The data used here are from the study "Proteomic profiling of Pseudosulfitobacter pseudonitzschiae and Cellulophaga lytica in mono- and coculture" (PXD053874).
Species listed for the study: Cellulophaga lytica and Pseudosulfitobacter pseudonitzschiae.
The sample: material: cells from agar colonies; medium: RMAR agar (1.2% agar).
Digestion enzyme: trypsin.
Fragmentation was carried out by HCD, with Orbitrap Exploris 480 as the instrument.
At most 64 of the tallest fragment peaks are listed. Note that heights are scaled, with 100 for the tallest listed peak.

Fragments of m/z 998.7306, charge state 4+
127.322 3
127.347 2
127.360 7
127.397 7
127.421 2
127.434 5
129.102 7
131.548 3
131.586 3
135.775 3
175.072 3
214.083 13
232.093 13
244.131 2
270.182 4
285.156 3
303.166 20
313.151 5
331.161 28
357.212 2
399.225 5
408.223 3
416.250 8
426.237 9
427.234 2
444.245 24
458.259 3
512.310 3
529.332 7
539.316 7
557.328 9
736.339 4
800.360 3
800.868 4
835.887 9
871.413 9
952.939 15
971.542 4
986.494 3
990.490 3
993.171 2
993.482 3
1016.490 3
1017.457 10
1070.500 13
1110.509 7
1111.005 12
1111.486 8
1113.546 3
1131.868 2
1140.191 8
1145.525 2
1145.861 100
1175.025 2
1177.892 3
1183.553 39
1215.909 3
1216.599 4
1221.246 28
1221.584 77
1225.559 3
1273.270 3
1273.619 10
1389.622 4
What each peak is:
175.072  b2
214.083  b3-18
232.093  b3
244.131  internal SGV
270.182  internal GVI
303.166  a4
313.151  b4-18
331.161  b4
357.212  internal SGVI
416.250  a5
426.237  b5-18
444.245  b5
529.332  a6
539.316  b6-18
557.328  b6
736.339  y12^2
800.360  y13^2
800.868  y13^2 M+1
835.887  y14^2
871.413  y15^2
952.939  y16^2
1017.457  y17^2
1070.500  y26^3
1110.509  y18^2
1111.005  y18^2 M+1
1145.861  y28^3
1175.025  y19^2
1183.553  y29^3
1221.246  y30^3
1221.584  y30^3 M+1
1225.559  y20^2
1273.270  b33^3
Best hit: SSGVILPEYRLPTETEWEYAAQANQGSREYNNYR
Certainty: highly likely
Elemental formula: C175H259N49O59
Precursor mass error: +4.0 ppm
Explained intensity: 79%
Bonds covered: 16 of 33
Source protein: Gliding motility-associated lipoprotein GldJ (Celly_2068, F0REB5)
Residues: 247-280
Observed mass: 3990.893 Da